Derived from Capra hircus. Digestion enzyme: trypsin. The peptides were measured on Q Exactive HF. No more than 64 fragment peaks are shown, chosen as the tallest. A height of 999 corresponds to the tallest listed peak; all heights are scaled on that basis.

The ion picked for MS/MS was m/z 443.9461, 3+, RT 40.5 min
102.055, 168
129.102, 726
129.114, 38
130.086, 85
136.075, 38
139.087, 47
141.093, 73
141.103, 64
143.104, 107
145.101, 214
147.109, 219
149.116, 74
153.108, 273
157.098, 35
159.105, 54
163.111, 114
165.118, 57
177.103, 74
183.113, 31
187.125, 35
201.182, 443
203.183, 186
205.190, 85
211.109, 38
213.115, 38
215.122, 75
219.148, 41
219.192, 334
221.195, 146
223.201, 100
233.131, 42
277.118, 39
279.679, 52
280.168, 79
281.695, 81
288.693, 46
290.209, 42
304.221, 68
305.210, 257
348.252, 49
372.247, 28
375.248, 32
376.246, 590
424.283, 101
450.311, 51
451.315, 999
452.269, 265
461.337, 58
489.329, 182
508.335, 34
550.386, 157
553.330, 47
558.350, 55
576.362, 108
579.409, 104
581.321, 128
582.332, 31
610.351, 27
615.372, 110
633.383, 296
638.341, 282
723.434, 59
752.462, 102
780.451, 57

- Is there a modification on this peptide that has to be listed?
  Yes, specifically an iTRAQ 8-plex tag on the N-terminus and an iTRAQ 8-plex tag on K7.

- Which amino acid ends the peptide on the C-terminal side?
  That is lysine (K).

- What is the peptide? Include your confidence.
  (itraq8)-ALSGFVK(itraq8), 99%

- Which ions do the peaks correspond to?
  - intact tag, 305.210
- a1, 348.252
- b1, 376.246
- y1, 451.315
- a2, 461.337
- b2, 489.329
- y2, 550.386
- b3-H2O, 558.350
- b3, 576.362
- b4-H2O, 615.372
- b4, 633.383
- b5, 780.451

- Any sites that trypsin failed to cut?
  None.

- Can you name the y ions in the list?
  y1 and y2.

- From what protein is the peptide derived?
  Alpha-aminoadipic semialdehyde synthase, mitochondrial (AASS, A0A452E0Y4), residues 733 to 739.